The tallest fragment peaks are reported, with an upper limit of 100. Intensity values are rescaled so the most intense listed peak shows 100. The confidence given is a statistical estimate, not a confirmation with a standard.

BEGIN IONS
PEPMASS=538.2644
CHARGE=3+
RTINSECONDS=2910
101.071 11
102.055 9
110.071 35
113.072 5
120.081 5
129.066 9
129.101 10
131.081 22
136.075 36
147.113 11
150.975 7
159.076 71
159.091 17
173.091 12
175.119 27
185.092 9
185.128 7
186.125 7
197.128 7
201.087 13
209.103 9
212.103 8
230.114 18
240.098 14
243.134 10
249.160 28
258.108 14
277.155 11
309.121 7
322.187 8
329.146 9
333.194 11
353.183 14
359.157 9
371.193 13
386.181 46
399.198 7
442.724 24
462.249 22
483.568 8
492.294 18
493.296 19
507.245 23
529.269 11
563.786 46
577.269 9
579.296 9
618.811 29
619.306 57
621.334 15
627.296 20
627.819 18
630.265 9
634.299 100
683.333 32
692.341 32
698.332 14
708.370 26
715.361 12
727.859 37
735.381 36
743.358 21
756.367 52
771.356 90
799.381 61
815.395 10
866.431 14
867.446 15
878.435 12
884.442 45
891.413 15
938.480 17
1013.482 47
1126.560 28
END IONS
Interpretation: TGAEQLELHGDTWR (99%)
PTMs: none | Elemental formula: C69H105N21O24 | Theoretical neutral mass: 1611.7641 Da | Cleavages seen: 12 of 13 | Species: Toxoplasma gondii | Neutral mass: 1611.771 Da | Order not shown by the fragments: T12-W13
Fragment matches:
  101.071 imm. Q
  102.055 imm. E
  110.071 imm. H
  129.066 int(GA)
  131.081 a2
  159.076 b2
  159.091 imm. W
  173.091 int(AE-CO)
  175.119 y1
  201.087 int(AE)
  212.103 b3-H2O
  230.114 b3
  240.098 int(EQ-H2O)
  243.134 int(LE)
  258.108 int(EQ)
  329.146 int(AEQ)
  353.183 int(EQL-H2O)
  359.157 b4
  371.193 int(EQL)
  386.181 y6++
  442.724 y7++
  462.249 y3
  507.245 y8++
  563.786 y9++
  577.269 y4
  618.811 y10-H2O++
  619.306 y10-NH3++
  627.819 y10++
  634.299 y5
  683.333 y11-H2O++
  692.341 y11++
  727.859 y12++
  756.367 y13++
  771.356 y6
  866.431 y7-H2O
  884.442 y7
  1013.482 y8
  1126.560 y9

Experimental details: Source species: Toxoplasma gondii ME49. Cleaved with trypsin. Mass spectrometer: Orbitrap Eclipse.